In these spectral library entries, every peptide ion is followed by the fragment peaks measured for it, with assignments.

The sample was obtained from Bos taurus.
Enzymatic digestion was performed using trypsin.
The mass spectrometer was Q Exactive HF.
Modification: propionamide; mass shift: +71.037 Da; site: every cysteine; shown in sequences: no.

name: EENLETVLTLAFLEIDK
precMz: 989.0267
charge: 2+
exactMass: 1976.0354
mz: [136.075, 182.748, 187.142, 195.912, 197.129, 212.960, 215.137, 228.134, 234.168, 241.081, 243.133, 259.091, 262.138, 270.142, 303.571, 312.155, 355.124, 373.135, 390.198, 440.214, 441.193, 458.222, 504.264, 574.321, 597.254, 606.320, 617.352, 657.361, 664.346, 764.416, 835.455, 936.753, 948.541, 949.527, 1049.575, 1162.677, 1261.728, 1362.766, 1471.723, 1491.823]
intensity: [0.15, 0.14, 0.17, 0.15, 0.14, 0.31, 0.20, 0.25, 0.17, 0.22, 0.19, 0.28, 0.15, 0.16, 0.16, 0.13, 0.78, 0.39, 0.18, 0.35, 0.14, 0.31, 0.26, 0.17, 0.21, 0.14, 0.28, 0.16, 0.16, 0.37, 0.34, 0.19, 0.36, 0.15, 0.48, 1.00, 0.27, 0.46, 0.18, 0.59]
assignment: [null, null, "internal LT-CO", null, "internal LT-H2O", null, "internal LT", "internal NL", null, "b(2)-H2O+", "internal LE", "b(2)+", "y(2)+", null, null, null, "b(3)-H2O+", "b(3)+", "internal FLE", null, null, "internal NLET", "y(4)+", null, "b(5)-H2O+", null, "y(5)+", null, null, "y(6)+", "y(7)+", null, "y(8)+", null, "y(9)+", "y(10)+", "y(11)+", "y(12)+", null, "y(13)+"]
Confidence in the match: 0.99

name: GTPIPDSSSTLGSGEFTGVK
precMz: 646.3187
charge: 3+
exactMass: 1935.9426
mz: [136.075, 147.113, 159.076, 171.113, 173.129, 175.119, 183.149, 185.092, 197.128, 201.124, 211.143, 213.088, 226.118, 231.061, 238.119, 244.165, 256.129, 300.119, 348.188, 400.236, 404.250, 551.318, 574.356, 635.312, 680.352, 734.384, 737.376, 767.357, 775.869, 785.364, 799.475, 800.461, 821.415, 824.405, 863.415, 881.435, 900.515, 925.426, 949.470, 994.520]
intensity: [0.27, 0.27, 0.19, 0.13, 0.26, 0.23, 0.75, 0.16, 0.13, 0.24, 0.31, 0.13, 0.23, 0.12, 0.18, 0.19, 0.18, 0.13, 0.14, 0.25, 0.13, 0.17, 0.12, 0.45, 0.12, 0.25, 0.23, 0.25, 0.15, 0.18, 0.42, 0.59, 0.82, 0.30, 0.15, 1.00, 0.17, 0.20, 0.51, 0.19]
assignment: [null, "y(1)+", "b(2)+", null, null, null, null, null, null, null, null, null, null, null, "b(3)-H2O+", null, "b(3)+", "internal PDS", null, null, "y(4)+", "y(5)+", null, "y(13)++", null, null, "y(7)+", null, "y(16)-H2O++", null, null, null, null, null, null, "y(9)+", null, "b(10)-H2O+", null, "y(10)+"]
Confidence in the match: 0.99

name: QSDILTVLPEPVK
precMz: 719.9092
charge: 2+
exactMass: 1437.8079
mz: [101.874, 120.081, 129.102, 136.075, 140.534, 144.843, 147.113, 149.023, 168.997, 175.118, 201.122, 212.953, 212.972, 216.097, 250.056, 313.114, 331.126, 343.233, 359.171, 399.186, 444.211, 569.328, 608.847, 682.412, 703.848, 710.902, 882.525, 995.611, 1448.592]
intensity: [0.30, 0.75, 0.40, 0.55, 0.30, 0.30, 0.63, 0.25, 0.31, 0.63, 0.39, 0.27, 0.72, 0.37, 0.27, 0.32, 0.40, 0.55, 0.37, 0.41, 0.32, 1.00, 0.26, 0.67, 0.29, 0.46, 0.78, 0.63, 0.32]
assignment: [null, null, "y(1)-H2O+", null, null, null, "y(1)+", null, null, null, "internal TV", null, null, "b(2)+", null, "b(3)-H2O+", "b(3)+", "y(3)+", null, null, "b(4)+", "y(5)+", null, "y(6)+", null, "prec-H2O++", "y(8)+", "y(9)+", null]
Confidence in the match: 0.99